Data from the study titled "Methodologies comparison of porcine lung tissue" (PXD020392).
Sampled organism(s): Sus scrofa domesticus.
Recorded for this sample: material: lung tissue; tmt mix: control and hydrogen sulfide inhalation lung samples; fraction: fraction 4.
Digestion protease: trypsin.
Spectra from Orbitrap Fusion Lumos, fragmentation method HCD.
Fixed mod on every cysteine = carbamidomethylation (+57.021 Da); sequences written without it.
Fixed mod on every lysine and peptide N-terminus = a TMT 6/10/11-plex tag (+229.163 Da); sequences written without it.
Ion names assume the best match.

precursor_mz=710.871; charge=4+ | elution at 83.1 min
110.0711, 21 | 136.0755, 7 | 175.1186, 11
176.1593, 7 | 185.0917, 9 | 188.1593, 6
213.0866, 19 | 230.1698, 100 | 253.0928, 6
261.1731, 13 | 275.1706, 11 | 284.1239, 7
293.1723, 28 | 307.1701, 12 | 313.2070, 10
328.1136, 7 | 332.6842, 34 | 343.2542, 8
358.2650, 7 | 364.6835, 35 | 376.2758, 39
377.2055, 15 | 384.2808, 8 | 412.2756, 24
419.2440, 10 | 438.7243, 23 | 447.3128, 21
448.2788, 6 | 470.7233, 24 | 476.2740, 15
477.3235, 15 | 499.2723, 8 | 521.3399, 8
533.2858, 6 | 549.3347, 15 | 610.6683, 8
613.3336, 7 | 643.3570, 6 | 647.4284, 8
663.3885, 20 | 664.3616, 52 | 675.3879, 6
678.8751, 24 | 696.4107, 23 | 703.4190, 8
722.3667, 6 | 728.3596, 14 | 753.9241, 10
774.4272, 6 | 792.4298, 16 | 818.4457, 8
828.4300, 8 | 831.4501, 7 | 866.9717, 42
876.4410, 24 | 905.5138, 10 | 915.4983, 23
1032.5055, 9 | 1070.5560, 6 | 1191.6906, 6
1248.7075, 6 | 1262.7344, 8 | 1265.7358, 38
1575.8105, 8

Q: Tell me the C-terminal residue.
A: Lysine (K)

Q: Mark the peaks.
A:
376.28	y1 +K
447.31	y2 +A
663.39	y4 +SE
792.43	y5 +E
905.51	y6 +L
696.41	y8^2 +KE
753.92	y9^2 +D
818.45	y10^2 +E
866.97	y11^2 +P
915.50	y12^2 +P
610.67	y12^3
377.21	b1 +M[Oxidation]
476.27	b2 +V
613.33	b3 +H
307.17	b3^2
728.36	b4 +D
364.68	b4^2
470.72	b6^2 +PD
358.27	y1-H2O
412.28	b2-CH4SO
549.33	b3-CH4SO
664.36	b4-CH4SO
876.44	b6-CH4SO
448.28	a2
284.12	int. PDA
328.11	int. DPD
828.43	int. PEDKE
110.07	immonium H
230.17	cleaved tag

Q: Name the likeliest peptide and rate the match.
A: M[Oxidation]VHDPDAPPEDKELESEAK
Probability correct: 0.99